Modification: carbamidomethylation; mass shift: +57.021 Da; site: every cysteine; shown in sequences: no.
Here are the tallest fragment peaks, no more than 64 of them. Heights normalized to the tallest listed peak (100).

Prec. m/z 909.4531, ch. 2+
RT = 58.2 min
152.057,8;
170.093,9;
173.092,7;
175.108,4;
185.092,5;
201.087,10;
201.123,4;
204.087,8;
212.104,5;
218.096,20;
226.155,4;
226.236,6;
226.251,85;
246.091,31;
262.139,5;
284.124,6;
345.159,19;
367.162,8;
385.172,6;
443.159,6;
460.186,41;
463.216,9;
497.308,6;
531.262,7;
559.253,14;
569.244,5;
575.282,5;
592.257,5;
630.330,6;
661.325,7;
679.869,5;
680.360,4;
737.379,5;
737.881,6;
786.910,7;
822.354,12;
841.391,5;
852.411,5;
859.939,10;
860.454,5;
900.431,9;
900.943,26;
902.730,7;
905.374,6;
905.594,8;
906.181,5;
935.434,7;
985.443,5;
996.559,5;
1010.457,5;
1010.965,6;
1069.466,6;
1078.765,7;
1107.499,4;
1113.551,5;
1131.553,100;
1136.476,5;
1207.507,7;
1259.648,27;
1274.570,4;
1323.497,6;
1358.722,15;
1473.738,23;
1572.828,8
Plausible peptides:
1) NMVDVKPVITEESNDK, near certain, 99%
Mods: none | Intensity explained: 59% | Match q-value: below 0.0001 | Residues whose order the peaks leave open: N1-M2, P7-V8, T10-E11, S13-N14, D15-K16
Peak assignments:
152.057,8 ?;
170.093,9 ?;
173.092,7 ?;
175.108,4 ?;
185.092,5 ?;
201.087,10 ?;
201.123,4 ?;
204.087,8 ?;
212.104,5 ?;
218.096,20 a2+;
226.155,4 int. KP;
226.236,6 ?;
226.251,85 ?;
246.091,31 b2+;
262.139,5 y2+;
284.124,6 ?;
345.159,19 b3+;
367.162,8 ?;
385.172,6 ?;
443.159,6 b4-NH3+;
460.186,41 b4+;
463.216,9 y4+;
497.308,6 ?;
531.262,7 a5+;
559.253,14 b5+;
569.244,5 ?;
575.282,5 ?;
592.257,5 y5+;
630.330,6 y11++;
661.325,7 ?;
679.869,5 y12++;
680.360,4 ?;
737.379,5 y13++;
737.881,6 y13++ M+1;
786.910,7 y14++;
822.354,12 y7+;
841.391,5 ?;
852.411,5 ?;
859.939,10 ?;
860.454,5 ?;
900.431,9 precursor-H2O++;
900.943,26 precursor-NH3++;
902.730,7 ?;
905.374,6 ?;
905.594,8 ?;
906.181,5 ?;
935.434,7 y8+;
985.443,5 ?;
996.559,5 b9+;
1010.457,5 ?;
1010.965,6 ?;
1069.466,6 ?;
1078.765,7 ?;
1107.499,4 ?;
1113.551,5 y10-H2O+;
1131.553,100 y10+;
1136.476,5 ?;
1207.507,7 ?;
1259.648,27 y11+;
1274.570,4 ?;
1323.497,6 ?;
1358.722,15 y12+;
1473.738,23 y13+;
1572.828,8 y14+

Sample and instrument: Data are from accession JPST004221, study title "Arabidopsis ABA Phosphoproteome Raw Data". Sample from Arabidopsis thaliana. Digested with trypsin. Fragmentation was carried out by HCD, with Q Exactive as the instrument.